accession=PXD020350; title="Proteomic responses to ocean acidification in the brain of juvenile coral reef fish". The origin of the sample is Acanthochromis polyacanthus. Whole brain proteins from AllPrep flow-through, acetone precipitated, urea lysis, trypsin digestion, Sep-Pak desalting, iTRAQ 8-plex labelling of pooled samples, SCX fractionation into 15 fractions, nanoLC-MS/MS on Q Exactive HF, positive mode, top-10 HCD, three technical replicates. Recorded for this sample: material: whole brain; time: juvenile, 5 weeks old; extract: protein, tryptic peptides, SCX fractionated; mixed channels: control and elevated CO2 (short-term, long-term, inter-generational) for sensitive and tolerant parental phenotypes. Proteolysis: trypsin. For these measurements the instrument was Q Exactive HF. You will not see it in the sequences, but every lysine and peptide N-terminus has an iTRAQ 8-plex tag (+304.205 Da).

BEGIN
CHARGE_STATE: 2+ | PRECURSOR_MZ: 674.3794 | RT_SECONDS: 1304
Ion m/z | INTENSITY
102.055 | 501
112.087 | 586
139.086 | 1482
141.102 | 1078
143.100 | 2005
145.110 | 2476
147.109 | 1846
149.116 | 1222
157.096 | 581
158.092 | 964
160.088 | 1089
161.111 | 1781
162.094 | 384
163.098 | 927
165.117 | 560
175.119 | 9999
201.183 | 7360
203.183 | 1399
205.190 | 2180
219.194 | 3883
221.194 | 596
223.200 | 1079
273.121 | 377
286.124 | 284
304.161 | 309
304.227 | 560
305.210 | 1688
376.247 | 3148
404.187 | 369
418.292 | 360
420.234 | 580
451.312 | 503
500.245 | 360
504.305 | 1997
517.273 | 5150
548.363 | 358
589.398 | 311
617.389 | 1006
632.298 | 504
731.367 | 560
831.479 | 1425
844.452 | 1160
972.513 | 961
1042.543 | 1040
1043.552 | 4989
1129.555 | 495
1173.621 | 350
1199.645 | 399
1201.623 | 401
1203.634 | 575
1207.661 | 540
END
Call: AQLVDLNDR (very strong)
PTMs: only the fixed ones
Calculated mass: 1346.7461 Da
Explained intensity: 41%
Annotated peaks:
| m/z | ion |
|---|---|
| 112.087 | imm. R-NH3 |
| 158.092 | y1-NH3 |
| 175.119 | y1 |
| 273.121 | y2-NH3 |
| 305.210 | cleaved tag |
| 376.247 | b1 |
| 404.187 | y3 |
| 500.245 | y4-NH3 |
| 504.305 | b2 |
| 517.273 | y4 |
| 589.398 | a3 |
| 617.389 | b3 |
| 632.298 | y5 |
| 731.367 | y6 |
| 831.479 | b5 |
| 844.452 | y7 |
| 972.513 | y8 |
| 1173.621 | b8 |